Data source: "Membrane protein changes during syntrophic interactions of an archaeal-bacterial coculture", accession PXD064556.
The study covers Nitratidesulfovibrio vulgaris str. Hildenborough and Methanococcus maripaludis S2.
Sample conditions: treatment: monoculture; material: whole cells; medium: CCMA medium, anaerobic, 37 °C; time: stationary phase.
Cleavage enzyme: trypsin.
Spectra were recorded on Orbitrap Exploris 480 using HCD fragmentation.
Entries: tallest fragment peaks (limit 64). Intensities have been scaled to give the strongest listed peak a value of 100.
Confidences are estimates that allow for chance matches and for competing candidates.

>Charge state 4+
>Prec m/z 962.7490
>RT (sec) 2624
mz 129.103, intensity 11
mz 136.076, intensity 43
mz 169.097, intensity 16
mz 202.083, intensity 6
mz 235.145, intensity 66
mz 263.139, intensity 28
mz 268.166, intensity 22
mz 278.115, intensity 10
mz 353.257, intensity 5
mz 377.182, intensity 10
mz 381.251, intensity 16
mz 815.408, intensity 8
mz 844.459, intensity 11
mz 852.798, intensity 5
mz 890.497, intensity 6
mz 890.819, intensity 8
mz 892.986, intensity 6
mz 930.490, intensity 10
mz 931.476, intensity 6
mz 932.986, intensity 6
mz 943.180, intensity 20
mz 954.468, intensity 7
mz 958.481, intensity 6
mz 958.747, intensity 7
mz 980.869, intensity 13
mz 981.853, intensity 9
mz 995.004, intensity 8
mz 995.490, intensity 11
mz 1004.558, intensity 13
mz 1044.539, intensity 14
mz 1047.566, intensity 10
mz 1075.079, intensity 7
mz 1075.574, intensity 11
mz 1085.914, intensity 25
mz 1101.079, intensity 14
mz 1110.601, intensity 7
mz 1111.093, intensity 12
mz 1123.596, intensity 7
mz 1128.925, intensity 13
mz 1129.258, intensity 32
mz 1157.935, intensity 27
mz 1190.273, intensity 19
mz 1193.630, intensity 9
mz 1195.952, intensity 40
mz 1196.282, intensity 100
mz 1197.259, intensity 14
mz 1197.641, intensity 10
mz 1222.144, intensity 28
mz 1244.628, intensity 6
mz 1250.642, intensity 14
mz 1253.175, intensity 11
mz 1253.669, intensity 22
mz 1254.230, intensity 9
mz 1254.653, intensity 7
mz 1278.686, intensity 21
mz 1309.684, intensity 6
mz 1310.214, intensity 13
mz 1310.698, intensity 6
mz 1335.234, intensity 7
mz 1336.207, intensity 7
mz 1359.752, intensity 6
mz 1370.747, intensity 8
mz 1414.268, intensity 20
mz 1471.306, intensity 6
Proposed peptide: VYNSEDEAISAILGGKIVEGDVIVIRYEGPSGGPGMR [very strong, 99%]
Modifications: none; Formula: C168H271N45O56S; Calculated mass: 3846.9462 Da; Precursor mass error: +5.4 ppm; Bonds covered: 18 of 36; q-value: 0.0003; Species: Methanococcus maripaludis; Precursor neutral mass: 3846.967 Da; Residues whose order the peaks leave open: V1-Y2, G15-K16, G20-D21, V22-R37
Peak assignments:
ion	m/z
y35^3+i	1196.282
a2	235.145
immonium Y	136.076
y35^3	1195.952
y33^3+i	1129.258
b2	263.139
y24^2	1222.144
y34^3	1157.935
y32^3	1085.914
y25^2	1278.686
y28^3	943.180
y28^2	1414.268
y20^2	1044.539
y21^2	1101.079
y30^3	1004.558
y29^3	980.869
y33^3	1128.925
y16^2	844.459
b3	377.182
internal-YN	278.115
y31^3	1047.566
b18^2	930.490
y23^2	1193.630
b16-H2O^2	815.408
b19^2	995.004
y27^2	1370.747
y26^2	1335.234
parent-NH3^4	958.481
y26^3	890.497
internal-NS	202.083
y25^3	852.798